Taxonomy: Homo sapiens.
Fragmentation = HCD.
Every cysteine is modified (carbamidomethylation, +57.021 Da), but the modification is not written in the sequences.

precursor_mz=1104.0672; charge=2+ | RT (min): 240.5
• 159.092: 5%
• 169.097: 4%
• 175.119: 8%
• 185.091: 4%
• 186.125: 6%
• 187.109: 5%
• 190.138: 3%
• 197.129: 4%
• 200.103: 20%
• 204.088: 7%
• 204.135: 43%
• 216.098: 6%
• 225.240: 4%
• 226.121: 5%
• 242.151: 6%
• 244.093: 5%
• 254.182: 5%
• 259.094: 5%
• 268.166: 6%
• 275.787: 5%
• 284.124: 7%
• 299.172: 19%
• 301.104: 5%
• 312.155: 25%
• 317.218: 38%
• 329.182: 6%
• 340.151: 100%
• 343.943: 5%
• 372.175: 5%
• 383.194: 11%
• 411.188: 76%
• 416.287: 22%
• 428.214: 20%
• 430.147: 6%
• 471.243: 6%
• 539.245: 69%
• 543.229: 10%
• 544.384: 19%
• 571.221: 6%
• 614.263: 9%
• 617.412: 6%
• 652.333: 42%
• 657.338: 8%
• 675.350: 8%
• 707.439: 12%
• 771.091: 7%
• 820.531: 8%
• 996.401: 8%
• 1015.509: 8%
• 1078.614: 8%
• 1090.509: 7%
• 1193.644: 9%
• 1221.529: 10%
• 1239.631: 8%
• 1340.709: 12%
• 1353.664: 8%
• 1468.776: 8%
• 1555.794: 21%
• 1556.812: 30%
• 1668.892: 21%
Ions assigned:
186.13  y2-18
187.11  y2-17
200.10  int AQ
204.14  y2
216.10  int SQ
242.15  int QL
259.09  int EE
299.17  int VAQ
312.16  a3
317.22  y3
329.18  int QLS
340.15  b3
372.18  int EEL
383.19  a4
411.19  b4
416.29  y4
428.21  int EVAQ
539.25  b5
544.38  y5
652.33  b6
707.44  y6
820.53  y7
1078.61  y9
1193.64  y10
1340.71  y11
1468.78  y12
1555.79  y13
1668.89  y14
Suggested sequence: [Gln->pyro-Glu]-QEVAQLSQFDEELYKVIGK (confident)
Modifications: cyclisation to pyroglutamate on the N-terminus
Formula: C100H155N23O33
Theoretical neutral mass: 2206.1158 Da
From protein: Serine--tRNA ligase, cytoplasmic (SARS1, P49591)
Taxon: Homo sapiens
Precursor neutral mass: 2206.120 Da
Order not fixed by the main ion series: Q1-V3, G18-K19